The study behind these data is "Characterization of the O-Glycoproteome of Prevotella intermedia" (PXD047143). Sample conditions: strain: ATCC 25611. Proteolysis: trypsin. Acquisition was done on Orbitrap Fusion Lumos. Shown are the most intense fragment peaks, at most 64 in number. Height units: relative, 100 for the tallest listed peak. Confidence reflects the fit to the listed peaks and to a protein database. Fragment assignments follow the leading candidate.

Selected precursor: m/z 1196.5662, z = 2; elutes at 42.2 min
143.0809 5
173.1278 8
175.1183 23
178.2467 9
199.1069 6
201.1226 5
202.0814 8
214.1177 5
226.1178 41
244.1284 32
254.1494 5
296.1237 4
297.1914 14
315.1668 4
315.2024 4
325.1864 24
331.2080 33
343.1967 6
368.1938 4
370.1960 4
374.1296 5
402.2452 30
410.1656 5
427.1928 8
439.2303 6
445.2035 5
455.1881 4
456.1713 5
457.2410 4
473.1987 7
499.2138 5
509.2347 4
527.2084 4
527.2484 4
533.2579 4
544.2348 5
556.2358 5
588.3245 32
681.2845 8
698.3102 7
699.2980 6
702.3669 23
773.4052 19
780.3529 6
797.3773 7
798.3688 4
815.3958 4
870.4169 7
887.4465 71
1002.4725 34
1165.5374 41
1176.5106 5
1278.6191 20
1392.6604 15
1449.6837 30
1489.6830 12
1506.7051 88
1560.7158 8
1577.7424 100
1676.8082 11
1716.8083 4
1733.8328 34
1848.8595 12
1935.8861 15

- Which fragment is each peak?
    175.1183 y1
  331.2080 y3
  402.2452 y4
  588.3245 y5
  702.3669 y6
  773.4052 y7
  887.4465 y8
  1002.4725 y9
  1165.5374 y10
  1278.6191 y11
  1392.6604 y12
  1449.6837 y13
  1506.7051 y14
  1577.7424 y15
  1676.8082 y16
  1733.8328 y17
  1848.8595 y18
  1935.8861 y19
  143.0809 b2
  244.1284 b3
  343.1967 b4
  457.2410 b5
  870.4169 y8-NH3
  1489.6830 y14-NH3
  1560.7158 y15-NH3
  1716.8083 y17-NH3
  226.1178 b3-H2O
  325.1864 b4-H2O
  439.2303 b5-H2O
  527.2484 b6-NH3
  698.3102 b8-H2O
  699.2980 b8-NH3
  797.3773 b9-H2O
  798.3688 b9-NH3
  315.2024 a4
  173.1278 int(TV-CO)
  201.1226 int(TV)
  202.0814 int(NS)
  214.1177 int(VN)
  315.1668 int(TVN)
  374.1296 int(NSN(+0.98)G)

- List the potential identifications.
  AATVNSN(+0.98)GVAGGNLYDNANWAGVR (prob. 98%)

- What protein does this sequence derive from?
  RagB/SusD family nutrient uptake outer membrane protein (CTM46_03475, A0A2D3LMG8), residues 320 to 343; the same sequence is also encoded elsewhere (other genes: 6).

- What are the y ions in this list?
  y1, y3, y4, y5, y6, y7, y8, y9, y10, y11, y12, y13, y14, y15, y16, y17, y18 and y19.